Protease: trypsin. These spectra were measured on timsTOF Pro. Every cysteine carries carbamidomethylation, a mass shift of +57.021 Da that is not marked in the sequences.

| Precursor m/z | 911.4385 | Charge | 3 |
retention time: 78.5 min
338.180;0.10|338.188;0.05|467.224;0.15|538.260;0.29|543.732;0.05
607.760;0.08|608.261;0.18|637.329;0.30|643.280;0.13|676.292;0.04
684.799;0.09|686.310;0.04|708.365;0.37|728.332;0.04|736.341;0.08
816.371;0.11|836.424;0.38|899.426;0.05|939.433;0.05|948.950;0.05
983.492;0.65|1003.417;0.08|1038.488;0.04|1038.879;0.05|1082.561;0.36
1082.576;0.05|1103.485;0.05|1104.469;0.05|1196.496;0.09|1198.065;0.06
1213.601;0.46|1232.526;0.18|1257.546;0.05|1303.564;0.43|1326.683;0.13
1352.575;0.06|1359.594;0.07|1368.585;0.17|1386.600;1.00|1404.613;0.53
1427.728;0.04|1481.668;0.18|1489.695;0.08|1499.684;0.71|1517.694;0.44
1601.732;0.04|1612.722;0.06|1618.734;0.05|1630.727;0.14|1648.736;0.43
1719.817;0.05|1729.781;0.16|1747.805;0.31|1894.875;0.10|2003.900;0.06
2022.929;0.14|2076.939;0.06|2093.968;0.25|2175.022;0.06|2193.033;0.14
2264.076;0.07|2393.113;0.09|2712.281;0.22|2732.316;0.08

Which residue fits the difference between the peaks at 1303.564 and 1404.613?
It works out to 101.049, which fits threonine (T) (residue mass 101.048).

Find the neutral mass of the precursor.
2731.294 Da [(m/z − 1.00728) × 3].

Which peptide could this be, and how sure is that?
QQSHYGGSGTTQATVM[Oxidation]VFQAVAEYR [high]

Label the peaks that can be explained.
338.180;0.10 y2|338.188;0.05 unknown|467.224;0.15 y3|538.260;0.29 y4|543.732;0.05 b11-H2O++
607.760;0.08 b12-H2O++|608.261;0.18 unknown|637.329;0.30 y5|643.280;0.13 b13-H2O++|676.292;0.04 unknown
684.799;0.09 unknown|686.310;0.04 unknown|708.365;0.37 y6|728.332;0.04 unknown|736.341;0.08 unknown
816.371;0.11 unknown|836.424;0.38 y7|899.426;0.05 unknown|939.433;0.05 unknown|948.950;0.05 unknown
983.492;0.65 y8|1003.417;0.08 b10|1038.488;0.04 unknown|1038.879;0.05 unknown|1082.561;0.36 y9
1082.576;0.05 unknown|1103.485;0.05 unknown|1104.469;0.05 b11|1196.496;0.09 unknown|1198.065;0.06 unknown
1213.601;0.46 unknown|1232.526;0.18 b12|1257.546;0.05 unknown|1303.564;0.43 b13|1326.683;0.13 unknown
1352.575;0.06 unknown|1359.594;0.07 unknown|1368.585;0.17 unknown|1386.600;1.00 b14-H2O|1404.613;0.53 b14
1427.728;0.04 unknown|1481.668;0.18 unknown|1489.695;0.08 unknown|1499.684;0.71 unknown|1517.694;0.44 unknown
1601.732;0.04 unknown|1612.722;0.06 unknown|1618.734;0.05 unknown|1630.727;0.14 unknown|1648.736;0.43 unknown
1719.817;0.05 unknown|1729.781;0.16 unknown|1747.805;0.31 unknown|1894.875;0.10 unknown|2003.900;0.06 unknown
2022.929;0.14 unknown|2076.939;0.06 unknown|2093.968;0.25 unknown|2175.022;0.06 unknown|2193.033;0.14 unknown
2264.076;0.07 unknown|2393.113;0.09 unknown|2712.281;0.22 unknown|2732.316;0.08 unknown

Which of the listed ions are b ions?
b10, b11, b12, b13 and b14.

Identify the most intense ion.
At m/z 1386.600 the ion is b14-H2O, which denotes the first 14 residues (QQSHYGGSGTTQAT), charge 1+ after loss of water.